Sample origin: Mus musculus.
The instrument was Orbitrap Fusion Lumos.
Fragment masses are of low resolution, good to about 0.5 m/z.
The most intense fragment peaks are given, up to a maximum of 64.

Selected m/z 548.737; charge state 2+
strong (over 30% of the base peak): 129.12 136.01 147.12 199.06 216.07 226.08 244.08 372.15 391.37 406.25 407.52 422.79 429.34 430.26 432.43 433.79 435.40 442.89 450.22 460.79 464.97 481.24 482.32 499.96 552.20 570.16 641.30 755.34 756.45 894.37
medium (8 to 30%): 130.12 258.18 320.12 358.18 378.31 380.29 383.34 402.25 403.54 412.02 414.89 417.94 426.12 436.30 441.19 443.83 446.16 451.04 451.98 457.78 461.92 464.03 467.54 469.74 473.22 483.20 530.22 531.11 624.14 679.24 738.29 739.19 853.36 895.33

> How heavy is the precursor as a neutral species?
Neutral mass: 1095.459 Da; formula: (m/z − 1.00728) × 2.

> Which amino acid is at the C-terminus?
K (lysine).

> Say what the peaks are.
129.12: y(1)-H2O+, 147.12: y(1)+, 216.07: a(2)+, 226.08: b(2)-H2O+, 244.08: b(2)+, 258.18: y(2)-NH3+, 358.18: b(3)+, 372.15: y(3)+, 378.31: y(7)-H3PO4++, 429.34: b(4)+, 441.19: y(4)-H3PO4+, 442.89: y(8)-H3PO4++, 499.96: precursor-H3PO4++, 641.30: y(6)-H3PO4+, 739.19: y(6)+, 755.34: y(7)-H3PO4+, 756.45: y(7)-H3PO4+ M+1, 853.36: y(7)+

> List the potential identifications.
NENAES(ph)PKK, high, 99%

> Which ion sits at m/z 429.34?
The ion at m/z 429.34 is b(4)+, corresponding to the first 4 residues (NENA), charge 1+.

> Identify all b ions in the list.
b2, b3 and b4.